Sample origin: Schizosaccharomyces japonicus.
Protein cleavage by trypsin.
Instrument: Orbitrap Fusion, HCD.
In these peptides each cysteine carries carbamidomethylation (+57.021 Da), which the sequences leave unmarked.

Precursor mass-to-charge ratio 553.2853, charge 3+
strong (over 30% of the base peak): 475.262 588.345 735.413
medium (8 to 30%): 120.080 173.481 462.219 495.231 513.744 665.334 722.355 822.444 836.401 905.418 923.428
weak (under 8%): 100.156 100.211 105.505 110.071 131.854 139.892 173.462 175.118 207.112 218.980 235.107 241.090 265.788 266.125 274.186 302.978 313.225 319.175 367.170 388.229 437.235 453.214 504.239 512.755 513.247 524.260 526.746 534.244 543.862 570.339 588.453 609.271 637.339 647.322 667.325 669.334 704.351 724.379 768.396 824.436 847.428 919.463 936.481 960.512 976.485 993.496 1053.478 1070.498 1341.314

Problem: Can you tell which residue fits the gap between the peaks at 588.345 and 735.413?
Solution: For a gap of 147.068, the match is phenylalanine (F), with residue mass 147.068.

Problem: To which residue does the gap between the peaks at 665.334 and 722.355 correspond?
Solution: A difference of 57.021 is observed; it matches glycine (G), residue mass 57.021.

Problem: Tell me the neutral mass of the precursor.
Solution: Neutral mass = 3 × (m/z − 1.00728) = 1656.834 Da.

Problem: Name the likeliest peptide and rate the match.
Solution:
1. GAHTGAGLGNSFLSNVR | 99%

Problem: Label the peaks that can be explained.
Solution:
y(1) +R	175.118
y(2) +V	274.186
y(3) +N	388.229
y(4) +S	475.262
y(5) +L	588.345
y(6) +F	735.413
y(7) +S	822.444
y(8) +N	936.481
b(3) +GAH	266.125
b(4) +T	367.170
b(6) +GA	495.231
b(8) +GL	665.334
b(9) +G	722.355
b(10) +N	836.401
b(11) +S	923.428
b(11)++	462.219
b(12) +F	1070.498
y(5)-H2O	570.339
y(8)-NH3	919.463
y(9)-NH3	976.485
y(13)-H2O++	637.339
b(7)-H2O	534.244
b(8)-H2O	647.322
b(9)-H2O	704.351
b(11)-H2O	905.418
b(11)-H2O++	453.214
b(12)-NH3	1053.478
b(12)-H2O++	526.746
int SF-CO	207.112
int SF	235.107
Imm-H	110.071
Imm-F	120.080

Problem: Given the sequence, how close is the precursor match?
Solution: Against the calculated m/z of 553.2850, the error is +0.5 ppm.